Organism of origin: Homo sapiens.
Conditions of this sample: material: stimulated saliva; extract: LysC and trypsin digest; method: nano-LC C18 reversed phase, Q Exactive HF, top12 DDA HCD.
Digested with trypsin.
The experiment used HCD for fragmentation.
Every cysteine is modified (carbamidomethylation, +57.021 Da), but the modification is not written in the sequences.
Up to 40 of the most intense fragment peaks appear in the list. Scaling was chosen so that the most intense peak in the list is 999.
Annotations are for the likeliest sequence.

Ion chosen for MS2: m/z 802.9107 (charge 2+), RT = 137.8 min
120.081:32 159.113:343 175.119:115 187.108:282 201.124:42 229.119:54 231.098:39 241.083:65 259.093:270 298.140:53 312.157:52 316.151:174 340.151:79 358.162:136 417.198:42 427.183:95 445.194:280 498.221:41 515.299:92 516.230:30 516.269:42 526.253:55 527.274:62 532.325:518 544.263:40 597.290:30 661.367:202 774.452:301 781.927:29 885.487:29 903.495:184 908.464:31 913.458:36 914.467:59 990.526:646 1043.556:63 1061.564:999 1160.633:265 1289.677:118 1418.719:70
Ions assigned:
175.119: y1
532.325: y4
661.367: y5
774.452: y6
903.495: y7
990.526: y8
1061.564: y9
1160.633: y10
1289.677: y11
1418.719: y12
187.108: b2
316.151: b3
445.194: b4
544.263: b5
515.299: y4-NH3
885.487: y7-H2O
1043.556: y9-H2O
298.140: b3-H2O
427.183: b4-H2O
526.253: b5-H2O
597.290: b6-H2O
159.113: a2
417.198: a4
516.269: a5
201.124: internal VE-CO
229.119: internal VE
231.098: internal EE-CO
241.083: internal EE-H2O
259.093: internal EE
340.151: internal VEE-H2O
358.162: internal VEE
120.081: imm. F
Proposed sequence: SVEEVASEIQ(deam)PFLR
Reliability: firm
Calculated monoisotopic mass: 1603.8094 Da; Intensity explained: 94%; Taxon: Homo sapiens; Residues whose order the peaks leave open: S1-V2, P11-L13